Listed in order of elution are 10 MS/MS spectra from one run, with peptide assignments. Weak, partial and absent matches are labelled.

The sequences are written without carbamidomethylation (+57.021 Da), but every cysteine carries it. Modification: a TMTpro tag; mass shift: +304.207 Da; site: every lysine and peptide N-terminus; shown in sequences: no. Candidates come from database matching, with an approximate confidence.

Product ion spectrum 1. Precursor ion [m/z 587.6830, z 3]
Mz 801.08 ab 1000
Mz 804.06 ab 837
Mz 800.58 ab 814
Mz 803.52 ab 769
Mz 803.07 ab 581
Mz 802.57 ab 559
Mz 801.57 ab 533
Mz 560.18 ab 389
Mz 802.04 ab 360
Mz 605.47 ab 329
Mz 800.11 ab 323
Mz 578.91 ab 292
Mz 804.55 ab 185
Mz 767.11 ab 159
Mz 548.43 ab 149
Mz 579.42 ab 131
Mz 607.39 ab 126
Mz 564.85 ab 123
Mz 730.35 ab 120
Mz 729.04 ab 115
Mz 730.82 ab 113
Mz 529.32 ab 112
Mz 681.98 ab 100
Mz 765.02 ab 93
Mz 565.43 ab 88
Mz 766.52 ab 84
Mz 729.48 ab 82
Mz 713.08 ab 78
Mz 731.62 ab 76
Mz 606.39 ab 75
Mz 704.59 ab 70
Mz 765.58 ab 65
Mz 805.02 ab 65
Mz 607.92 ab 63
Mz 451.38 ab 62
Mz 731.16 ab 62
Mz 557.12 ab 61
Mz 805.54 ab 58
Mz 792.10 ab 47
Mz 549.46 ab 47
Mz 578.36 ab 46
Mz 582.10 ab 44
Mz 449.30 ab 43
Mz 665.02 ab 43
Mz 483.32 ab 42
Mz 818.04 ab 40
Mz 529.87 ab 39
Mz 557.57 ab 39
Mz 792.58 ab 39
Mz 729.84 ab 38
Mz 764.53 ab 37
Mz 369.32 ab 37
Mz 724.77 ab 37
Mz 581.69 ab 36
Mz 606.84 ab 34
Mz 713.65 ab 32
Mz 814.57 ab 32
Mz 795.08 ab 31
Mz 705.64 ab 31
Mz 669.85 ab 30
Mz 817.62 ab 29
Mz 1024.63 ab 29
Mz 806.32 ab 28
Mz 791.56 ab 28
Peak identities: [(451.38, "y1"), (548.43, "y2"), (605.47, "y3"), (704.59, "y4"), (1024.63, "y6"), (529.32, "b3²⁺"), (578.91, "b4²⁺"), (607.39, "b5²⁺"), (549.46, "y2+i"), (606.39, "y3+i"), (705.64, "y4+i")]
Best match: KCCVGPK
Match confidence: 90%
Lower-ranked matches: nothing close
Theoretical neutral mass: 1760.0259 Da; Matched intensity: 13%; Bond coverage: 5 of 6

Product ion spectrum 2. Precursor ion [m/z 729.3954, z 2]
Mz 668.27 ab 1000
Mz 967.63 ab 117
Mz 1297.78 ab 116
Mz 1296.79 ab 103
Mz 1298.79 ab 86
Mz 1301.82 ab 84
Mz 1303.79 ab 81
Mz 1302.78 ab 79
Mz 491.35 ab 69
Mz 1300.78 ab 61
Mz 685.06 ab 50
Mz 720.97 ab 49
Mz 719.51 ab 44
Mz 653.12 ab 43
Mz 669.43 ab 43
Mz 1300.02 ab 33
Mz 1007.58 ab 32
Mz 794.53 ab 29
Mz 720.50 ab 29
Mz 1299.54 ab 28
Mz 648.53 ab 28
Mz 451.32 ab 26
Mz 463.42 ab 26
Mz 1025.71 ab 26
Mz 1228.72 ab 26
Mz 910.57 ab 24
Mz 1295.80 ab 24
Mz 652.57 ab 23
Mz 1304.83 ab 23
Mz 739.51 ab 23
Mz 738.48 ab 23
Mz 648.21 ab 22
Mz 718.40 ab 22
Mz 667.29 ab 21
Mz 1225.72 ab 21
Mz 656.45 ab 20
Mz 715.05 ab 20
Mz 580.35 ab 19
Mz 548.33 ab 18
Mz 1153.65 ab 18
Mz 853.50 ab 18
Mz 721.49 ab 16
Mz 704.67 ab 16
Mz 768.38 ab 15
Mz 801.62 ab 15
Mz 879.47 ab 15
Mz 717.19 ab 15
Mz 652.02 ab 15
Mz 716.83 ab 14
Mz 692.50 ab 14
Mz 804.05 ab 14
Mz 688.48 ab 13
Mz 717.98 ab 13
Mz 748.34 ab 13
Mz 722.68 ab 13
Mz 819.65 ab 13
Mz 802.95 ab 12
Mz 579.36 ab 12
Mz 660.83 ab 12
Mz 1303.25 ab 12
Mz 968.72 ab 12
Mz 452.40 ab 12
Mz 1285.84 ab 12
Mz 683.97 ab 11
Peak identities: [(451.32, "y1"), (739.51, "y3"), (910.57, "y5"), (967.63, "y6"), (491.35, "b1"), (719.51, "b4"), (1007.58, "b6"), (463.42, "a1"), (968.72, "y6+i")]
Best match: WGGNCQK
Match confidence: 90%
Lower-ranked matches: nothing close
Theoretical neutral mass: 1456.7742 Da; Matched intensity: 13%; Bond coverage: 4 of 6

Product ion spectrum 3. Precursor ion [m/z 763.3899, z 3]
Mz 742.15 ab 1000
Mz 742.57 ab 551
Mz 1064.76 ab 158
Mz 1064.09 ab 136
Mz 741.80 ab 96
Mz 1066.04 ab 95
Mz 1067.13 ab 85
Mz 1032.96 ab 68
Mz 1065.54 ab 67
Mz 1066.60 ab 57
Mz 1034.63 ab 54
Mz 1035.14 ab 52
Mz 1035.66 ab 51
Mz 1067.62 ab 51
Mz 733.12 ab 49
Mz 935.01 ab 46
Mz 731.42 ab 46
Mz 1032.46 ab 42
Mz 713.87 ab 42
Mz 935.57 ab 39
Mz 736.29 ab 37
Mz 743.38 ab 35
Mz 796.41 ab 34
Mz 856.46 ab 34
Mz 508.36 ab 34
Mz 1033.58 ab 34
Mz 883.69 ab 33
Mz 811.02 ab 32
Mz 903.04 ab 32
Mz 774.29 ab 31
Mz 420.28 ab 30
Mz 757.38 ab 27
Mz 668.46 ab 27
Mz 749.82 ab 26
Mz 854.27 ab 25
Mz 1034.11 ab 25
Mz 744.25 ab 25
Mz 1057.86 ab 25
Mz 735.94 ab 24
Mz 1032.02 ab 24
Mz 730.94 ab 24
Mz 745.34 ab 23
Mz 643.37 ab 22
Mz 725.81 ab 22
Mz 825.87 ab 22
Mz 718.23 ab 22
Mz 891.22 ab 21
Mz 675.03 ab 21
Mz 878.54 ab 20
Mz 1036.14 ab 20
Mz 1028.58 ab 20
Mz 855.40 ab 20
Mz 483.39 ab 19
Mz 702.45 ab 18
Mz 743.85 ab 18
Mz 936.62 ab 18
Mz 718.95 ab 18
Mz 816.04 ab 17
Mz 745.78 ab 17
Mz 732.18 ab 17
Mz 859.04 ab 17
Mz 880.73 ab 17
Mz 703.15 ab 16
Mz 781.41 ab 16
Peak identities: [(508.36, "y2"), (668.46, "y3"), (856.46, "y5"), (878.54, "y9²⁺"), (935.01, "y10²⁺"), (420.28, "b1"), (643.37, "b5²⁺"), (811.02, "b8²⁺")]
Best match: DLKCCM[Oxidation]GMCGK
Match confidence: 80%
Lower-ranked matches: DLKCCMGM[Oxidation]CGK, 5%

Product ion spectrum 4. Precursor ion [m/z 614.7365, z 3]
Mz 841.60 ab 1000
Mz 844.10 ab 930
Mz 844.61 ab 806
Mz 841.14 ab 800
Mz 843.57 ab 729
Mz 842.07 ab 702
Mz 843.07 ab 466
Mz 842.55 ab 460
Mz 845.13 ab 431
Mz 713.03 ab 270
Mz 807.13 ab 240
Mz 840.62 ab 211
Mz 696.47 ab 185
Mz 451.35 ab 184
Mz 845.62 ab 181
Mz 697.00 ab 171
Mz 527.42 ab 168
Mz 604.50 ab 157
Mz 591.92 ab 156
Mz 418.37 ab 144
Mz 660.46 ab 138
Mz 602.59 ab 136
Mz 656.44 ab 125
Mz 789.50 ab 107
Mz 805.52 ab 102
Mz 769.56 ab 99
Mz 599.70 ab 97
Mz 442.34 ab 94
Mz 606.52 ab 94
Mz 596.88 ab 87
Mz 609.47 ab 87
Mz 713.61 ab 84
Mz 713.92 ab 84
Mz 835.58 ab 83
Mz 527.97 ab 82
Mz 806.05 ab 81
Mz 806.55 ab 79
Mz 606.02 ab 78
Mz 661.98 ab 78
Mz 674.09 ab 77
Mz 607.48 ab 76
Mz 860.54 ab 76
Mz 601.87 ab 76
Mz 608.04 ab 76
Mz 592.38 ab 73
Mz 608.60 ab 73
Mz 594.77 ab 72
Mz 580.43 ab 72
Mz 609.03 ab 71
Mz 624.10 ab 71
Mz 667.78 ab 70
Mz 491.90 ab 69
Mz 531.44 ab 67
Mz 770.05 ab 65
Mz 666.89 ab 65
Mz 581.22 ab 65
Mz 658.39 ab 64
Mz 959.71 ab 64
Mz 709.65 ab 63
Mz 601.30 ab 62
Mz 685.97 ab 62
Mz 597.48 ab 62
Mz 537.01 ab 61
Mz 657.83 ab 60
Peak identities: [(451.35, "y1"), (442.34, "y2²⁺"), (527.42, "y4²⁺"), (591.92, "y5²⁺"), (656.44, "y6²⁺"), (713.03, "y7²⁺"), (418.37, "b1"), (531.44, "b2"), (660.46, "b3"), (789.50, "b4"), (860.54, "b5"), (959.71, "b6"), (696.47, "b7²⁺")]
Best match: LLEEAVKK
Match confidence: 99%
Lower-ranked matches: nothing close
Theoretical neutral mass: 1841.1808 Da; Matched intensity: 15%; Bond coverage: 7 of 7

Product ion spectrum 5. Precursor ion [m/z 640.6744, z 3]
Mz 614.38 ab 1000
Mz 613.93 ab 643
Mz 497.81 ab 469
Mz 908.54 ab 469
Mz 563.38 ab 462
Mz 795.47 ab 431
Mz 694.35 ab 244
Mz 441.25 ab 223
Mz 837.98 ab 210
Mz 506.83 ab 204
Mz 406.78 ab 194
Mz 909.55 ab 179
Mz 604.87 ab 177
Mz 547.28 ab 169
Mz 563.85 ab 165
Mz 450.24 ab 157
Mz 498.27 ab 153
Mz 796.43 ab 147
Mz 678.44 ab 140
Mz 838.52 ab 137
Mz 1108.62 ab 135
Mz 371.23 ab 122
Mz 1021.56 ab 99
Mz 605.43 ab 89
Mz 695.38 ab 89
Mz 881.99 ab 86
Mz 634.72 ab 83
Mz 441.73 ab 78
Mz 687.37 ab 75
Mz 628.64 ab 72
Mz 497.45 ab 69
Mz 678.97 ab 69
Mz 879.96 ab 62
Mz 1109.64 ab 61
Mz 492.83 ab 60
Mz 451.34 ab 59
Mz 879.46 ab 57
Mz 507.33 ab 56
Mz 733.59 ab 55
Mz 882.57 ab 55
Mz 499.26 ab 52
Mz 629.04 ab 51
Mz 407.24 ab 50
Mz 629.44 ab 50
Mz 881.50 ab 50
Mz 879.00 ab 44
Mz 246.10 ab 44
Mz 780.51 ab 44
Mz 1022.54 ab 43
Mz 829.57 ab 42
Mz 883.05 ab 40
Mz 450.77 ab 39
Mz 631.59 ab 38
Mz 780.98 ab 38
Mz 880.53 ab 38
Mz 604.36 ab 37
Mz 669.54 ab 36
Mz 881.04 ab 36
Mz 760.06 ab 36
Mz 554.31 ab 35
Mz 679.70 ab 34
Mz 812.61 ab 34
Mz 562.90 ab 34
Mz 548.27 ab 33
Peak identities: [(246.10, "y2"), (547.28, "y4"), (694.35, "y5"), (795.47, "y6"), (908.54, "y7"), (1021.56, "y8"), (1108.62, "y9"), (371.23, "b6²⁺"), (812.61, "b7"), (406.78, "b7²⁺"), (450.24, "b8²⁺"), (506.83, "b9²⁺"), (563.38, "b10²⁺"), (613.93, "b11²⁺"), (687.37, "b12²⁺"), (837.98, "b14²⁺"), (881.50, "b8-H2O"), (441.25, "b8-H2O²⁺"), (497.81, "b9-H2O²⁺"), (604.87, "b11-H2O²⁺"), (678.44, "b12-H2O²⁺"), (634.72, "p-H2O³⁺"), (548.27, "y4+i"), (695.38, "y5+i"), (796.43, "y6+i"), (909.55, "y7+i"), (1022.54, "y8+i"), (1109.64, "y9+i")]
Best match: GHGAGGASILTFWDAR
Match confidence: 99%
Lower-ranked matches: nothing close
Theoretical neutral mass: 1918.9974 Da; Matched intensity: 63%; Bond coverage: 8 of 15

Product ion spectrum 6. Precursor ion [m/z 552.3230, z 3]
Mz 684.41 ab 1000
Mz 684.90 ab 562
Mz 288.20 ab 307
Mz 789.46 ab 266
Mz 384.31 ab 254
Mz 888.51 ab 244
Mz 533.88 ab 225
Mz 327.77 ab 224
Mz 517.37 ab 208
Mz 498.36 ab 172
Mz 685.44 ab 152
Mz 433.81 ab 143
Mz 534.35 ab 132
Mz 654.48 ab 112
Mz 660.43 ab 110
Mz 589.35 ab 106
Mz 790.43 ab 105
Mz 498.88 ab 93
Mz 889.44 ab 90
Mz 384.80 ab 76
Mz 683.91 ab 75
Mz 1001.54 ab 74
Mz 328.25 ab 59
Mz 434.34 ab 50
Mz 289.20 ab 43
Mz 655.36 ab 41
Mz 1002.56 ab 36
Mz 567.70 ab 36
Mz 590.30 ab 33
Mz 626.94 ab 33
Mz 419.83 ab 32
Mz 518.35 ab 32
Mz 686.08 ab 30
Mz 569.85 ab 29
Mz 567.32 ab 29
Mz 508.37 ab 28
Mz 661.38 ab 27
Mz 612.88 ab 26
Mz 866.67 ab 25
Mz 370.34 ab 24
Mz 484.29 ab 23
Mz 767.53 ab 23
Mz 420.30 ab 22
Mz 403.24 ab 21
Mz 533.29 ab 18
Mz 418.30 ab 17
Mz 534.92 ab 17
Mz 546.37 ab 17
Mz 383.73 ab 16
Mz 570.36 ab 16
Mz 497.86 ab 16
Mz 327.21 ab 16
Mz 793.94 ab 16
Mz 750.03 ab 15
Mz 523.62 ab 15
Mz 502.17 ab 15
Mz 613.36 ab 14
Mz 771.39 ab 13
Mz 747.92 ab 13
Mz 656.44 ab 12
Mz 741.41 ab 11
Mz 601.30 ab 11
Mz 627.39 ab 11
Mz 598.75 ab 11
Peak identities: [(288.20, "y2"), (403.24, "y3"), (589.35, "y4"), (660.43, "y5"), (789.46, "y6"), (888.51, "y7"), (1001.54, "y8"), (569.85, "y9²⁺"), (517.37, "b2"), (654.48, "b3"), (327.77, "b3²⁺"), (767.53, "b4"), (384.31, "b4²⁺"), (866.67, "b5"), (433.81, "b5²⁺"), (498.36, "b6²⁺"), (533.88, "b7²⁺"), (626.94, "b8²⁺"), (684.41, "b9²⁺"), (518.35, "b2+i"), (590.30, "y4+i"), (655.36, "b3+i"), (661.38, "y5+i"), (790.43, "y6+i"), (889.44, "y7+i"), (1002.56, "y8+i")]
Best match: LVHLVEAWDLR
Match confidence: 99%
Lower-ranked matches: nothing close
Theoretical neutral mass: 1653.9527 Da; Matched intensity: 69%; Bond coverage: 8 of 10

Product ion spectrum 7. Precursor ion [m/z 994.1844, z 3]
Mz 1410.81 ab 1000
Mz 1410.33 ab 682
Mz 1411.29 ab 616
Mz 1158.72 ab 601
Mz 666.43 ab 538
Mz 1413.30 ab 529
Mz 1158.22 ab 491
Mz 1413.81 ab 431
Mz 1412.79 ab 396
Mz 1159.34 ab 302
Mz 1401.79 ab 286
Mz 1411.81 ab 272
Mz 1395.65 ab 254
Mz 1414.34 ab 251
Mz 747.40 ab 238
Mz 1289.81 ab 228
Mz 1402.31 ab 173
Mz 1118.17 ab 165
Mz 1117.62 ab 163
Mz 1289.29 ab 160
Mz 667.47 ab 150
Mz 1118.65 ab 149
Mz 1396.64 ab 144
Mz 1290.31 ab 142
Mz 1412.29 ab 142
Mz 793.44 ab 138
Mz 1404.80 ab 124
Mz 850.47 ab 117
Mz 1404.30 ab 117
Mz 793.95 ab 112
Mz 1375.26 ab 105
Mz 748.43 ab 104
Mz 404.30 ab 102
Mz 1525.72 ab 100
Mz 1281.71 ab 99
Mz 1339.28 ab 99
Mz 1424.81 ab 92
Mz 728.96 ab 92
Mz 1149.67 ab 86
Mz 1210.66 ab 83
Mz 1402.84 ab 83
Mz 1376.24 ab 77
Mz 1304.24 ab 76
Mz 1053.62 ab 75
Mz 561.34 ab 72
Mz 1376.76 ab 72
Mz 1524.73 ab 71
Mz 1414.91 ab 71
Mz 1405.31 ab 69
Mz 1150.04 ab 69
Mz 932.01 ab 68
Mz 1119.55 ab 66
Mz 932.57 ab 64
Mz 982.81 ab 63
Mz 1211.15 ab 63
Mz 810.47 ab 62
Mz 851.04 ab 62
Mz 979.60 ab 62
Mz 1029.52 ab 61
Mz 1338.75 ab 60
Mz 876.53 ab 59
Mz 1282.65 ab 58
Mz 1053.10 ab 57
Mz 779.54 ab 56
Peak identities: [(561.34, "y4"), (747.40, "y5"), (876.53, "y6"), (1281.71, "y9"), (1395.65, "y10"), (1524.73, "y11"), (1029.52, "y13²⁺"), (1158.22, "y16²⁺"), (1289.29, "y18²⁺"), (404.30, "b1"), (666.43, "b3"), (810.47, "b5"), (728.96, "b8²⁺"), (793.44, "b9²⁺"), (850.47, "b10²⁺"), (932.01, "b11²⁺"), (1053.10, "b13²⁺"), (1117.62, "b14²⁺"), (1210.66, "b15²⁺"), (667.47, "b3+i"), (748.43, "y5+i"), (1282.65, "y9+i"), (1396.64, "y10+i")]
Best match: VFDGSITKENYNQEWWSLR
Match confidence: 99%
Lower-ranked matches: nothing close
Theoretical neutral mass: 2979.5376 Da; Matched intensity: 29%; Bond coverage: 11 of 18

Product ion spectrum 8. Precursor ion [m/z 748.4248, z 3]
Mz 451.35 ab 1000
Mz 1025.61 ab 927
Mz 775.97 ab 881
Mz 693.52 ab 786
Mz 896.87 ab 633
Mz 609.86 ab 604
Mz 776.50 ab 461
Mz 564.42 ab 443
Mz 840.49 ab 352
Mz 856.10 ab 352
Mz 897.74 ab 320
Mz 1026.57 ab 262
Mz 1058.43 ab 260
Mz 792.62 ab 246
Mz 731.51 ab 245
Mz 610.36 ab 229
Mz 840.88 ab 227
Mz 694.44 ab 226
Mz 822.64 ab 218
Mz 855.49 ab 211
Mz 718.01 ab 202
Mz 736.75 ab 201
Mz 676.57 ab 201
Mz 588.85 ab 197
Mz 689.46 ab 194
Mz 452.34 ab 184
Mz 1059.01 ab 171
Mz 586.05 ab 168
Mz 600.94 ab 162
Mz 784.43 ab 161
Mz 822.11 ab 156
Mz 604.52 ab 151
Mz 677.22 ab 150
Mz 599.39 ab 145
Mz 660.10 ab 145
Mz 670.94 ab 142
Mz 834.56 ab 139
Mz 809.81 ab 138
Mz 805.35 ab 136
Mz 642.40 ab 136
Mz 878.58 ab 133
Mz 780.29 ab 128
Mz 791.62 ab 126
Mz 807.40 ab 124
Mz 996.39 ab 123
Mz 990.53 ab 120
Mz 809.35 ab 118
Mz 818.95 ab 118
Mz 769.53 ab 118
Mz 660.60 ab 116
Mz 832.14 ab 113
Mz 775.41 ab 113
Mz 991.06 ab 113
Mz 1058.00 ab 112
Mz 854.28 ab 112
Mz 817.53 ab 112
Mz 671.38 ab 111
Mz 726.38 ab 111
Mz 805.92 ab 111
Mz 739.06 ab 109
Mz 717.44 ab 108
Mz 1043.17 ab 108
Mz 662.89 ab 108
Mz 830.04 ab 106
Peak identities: [(451.35, "y1"), (564.42, "y2"), (693.52, "y3"), (792.62, "y4"), (609.86, "y8²⁺"), (599.39, "b2"), (1025.61, "b6"), (726.38, "b10²⁺"), (775.97, "b11²⁺"), (840.49, "b12²⁺"), (878.58, "b5-H2O"), (896.87, "y13²⁺ or b13²⁺"), (694.44, "y3+i"), (1026.57, "b6+i")]
Best match: FFPSLEPNSQVELK
Match confidence: 99%
Lower-ranked matches: nothing close
Theoretical neutral mass: 2242.2495 Da; Matched intensity: 45%; Bond coverage: 6 of 13

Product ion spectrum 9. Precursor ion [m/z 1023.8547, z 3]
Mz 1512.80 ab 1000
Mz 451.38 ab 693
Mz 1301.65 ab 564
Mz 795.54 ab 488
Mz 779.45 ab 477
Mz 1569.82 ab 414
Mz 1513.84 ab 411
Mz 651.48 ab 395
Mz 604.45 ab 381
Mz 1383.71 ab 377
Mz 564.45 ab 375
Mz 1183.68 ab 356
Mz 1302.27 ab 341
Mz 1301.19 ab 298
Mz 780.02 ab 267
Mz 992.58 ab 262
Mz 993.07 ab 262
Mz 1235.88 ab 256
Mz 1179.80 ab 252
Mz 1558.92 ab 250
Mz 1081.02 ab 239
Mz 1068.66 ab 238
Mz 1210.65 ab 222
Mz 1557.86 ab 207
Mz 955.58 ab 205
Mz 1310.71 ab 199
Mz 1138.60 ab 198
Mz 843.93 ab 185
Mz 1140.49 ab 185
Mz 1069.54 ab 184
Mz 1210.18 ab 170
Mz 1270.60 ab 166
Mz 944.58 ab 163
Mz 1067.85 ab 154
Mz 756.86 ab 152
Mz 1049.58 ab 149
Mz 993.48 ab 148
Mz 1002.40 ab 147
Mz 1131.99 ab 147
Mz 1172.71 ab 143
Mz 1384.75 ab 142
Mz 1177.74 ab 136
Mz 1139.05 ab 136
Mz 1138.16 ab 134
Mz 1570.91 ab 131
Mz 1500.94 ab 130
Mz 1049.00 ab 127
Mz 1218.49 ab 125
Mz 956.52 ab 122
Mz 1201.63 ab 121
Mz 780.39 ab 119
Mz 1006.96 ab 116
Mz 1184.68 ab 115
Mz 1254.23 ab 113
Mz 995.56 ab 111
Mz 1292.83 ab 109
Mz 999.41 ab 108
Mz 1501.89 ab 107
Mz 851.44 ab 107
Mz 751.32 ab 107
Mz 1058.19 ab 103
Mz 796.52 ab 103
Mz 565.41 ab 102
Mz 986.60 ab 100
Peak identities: [(451.38, "y1"), (564.45, "y2"), (651.48, "y3"), (795.54, "y5"), (955.58, "y6"), (1068.66, "y7"), (1500.94, "y11"), (1557.86, "y12"), (779.45, "y12²⁺"), (843.93, "y13²⁺"), (604.45, "b3"), (851.44, "b5"), (995.56, "b7"), (1183.68, "b9"), (1270.60, "b10"), (1383.71, "b11"), (1512.80, "b12"), (756.86, "b12²⁺"), (1569.82, "b13"), (1138.16, "b19²⁺"), (1210.18, "b21²⁺"), (992.58, "b17-H2O²⁺"), (1301.19, "b23-H2O²⁺"), (565.41, "y2+i"), (796.52, "y5+i"), (956.52, "y6+i"), (1069.54, "y7+i"), (1184.68, "b9+i"), (1384.75, "b11+i"), (1501.89, "y11+i"), (1513.84, "b12+i"), (1558.92, "y12+i"), (1570.91, "b13+i")]
Best match: VTVSCSGGMSLEGPSTFLCGSSLK
Match confidence: 99%
Lower-ranked matches: nothing close
Theoretical neutral mass: 3068.5478 Da; Matched intensity: 62%; Bond coverage: 14 of 23

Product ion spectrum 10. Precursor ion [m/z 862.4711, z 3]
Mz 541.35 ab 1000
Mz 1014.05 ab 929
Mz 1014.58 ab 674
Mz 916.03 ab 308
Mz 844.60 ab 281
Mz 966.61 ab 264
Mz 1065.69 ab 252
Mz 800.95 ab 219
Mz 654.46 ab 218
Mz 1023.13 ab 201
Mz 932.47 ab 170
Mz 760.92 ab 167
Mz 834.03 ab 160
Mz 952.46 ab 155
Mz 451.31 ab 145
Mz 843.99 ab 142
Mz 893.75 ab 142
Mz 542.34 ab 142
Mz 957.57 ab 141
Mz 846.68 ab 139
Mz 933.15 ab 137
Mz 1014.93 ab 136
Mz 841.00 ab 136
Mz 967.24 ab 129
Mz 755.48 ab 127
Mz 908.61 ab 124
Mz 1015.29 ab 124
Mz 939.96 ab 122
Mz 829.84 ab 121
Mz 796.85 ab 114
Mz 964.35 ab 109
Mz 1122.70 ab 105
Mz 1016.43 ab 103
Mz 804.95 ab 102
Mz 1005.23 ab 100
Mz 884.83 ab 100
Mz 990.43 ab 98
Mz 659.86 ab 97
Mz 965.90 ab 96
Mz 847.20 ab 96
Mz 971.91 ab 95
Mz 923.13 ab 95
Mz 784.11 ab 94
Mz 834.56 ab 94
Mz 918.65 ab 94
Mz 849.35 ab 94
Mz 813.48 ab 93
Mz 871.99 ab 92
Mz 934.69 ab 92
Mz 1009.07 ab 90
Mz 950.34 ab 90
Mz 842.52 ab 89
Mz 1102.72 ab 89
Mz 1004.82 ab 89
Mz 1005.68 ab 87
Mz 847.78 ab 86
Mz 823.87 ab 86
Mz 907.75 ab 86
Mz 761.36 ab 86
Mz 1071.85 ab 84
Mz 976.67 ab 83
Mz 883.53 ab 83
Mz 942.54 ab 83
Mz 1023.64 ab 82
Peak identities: [(541.35, "y5"), (654.46, "y6"), (755.48, "y7"), (918.65, "y8"), (934.69, "y17²⁺"), (952.46, "b6"), (1122.70, "b8"), (659.86, "b10²⁺"), (834.56, "b13²⁺"), (916.03, "b14²⁺"), (966.61, "b15²⁺"), (1023.13, "b16²⁺"), (1071.85, "b17²⁺"), (1014.05, "b16-H2O²⁺"), (760.92, "y14²⁺ or b12²⁺"), (1065.69, "y9 or b7"), (542.34, "y5+i")]
Best match: LTAQM[Oxidation]SLGPVSDFYTLPVGIR
Match confidence: 90%
Lower-ranked matches: nothing close
Theoretical neutral mass: 2584.3896 Da; Matched intensity: 42%; Bond coverage: 9 of 20

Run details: The sample was prepared from Macaca mulatta. Experimental condition: run type: fraction series; material: seminal fluid; mixed conditions: pre-THC, moderate THC, heavy THC and post-discontinuation samples plus pooled reference. Proteolysis was carried out with trypsin. Analysis was carried out on Orbitrap Fusion. Low-resolution MS/MS; allow 0.5 m/z on fragment masses.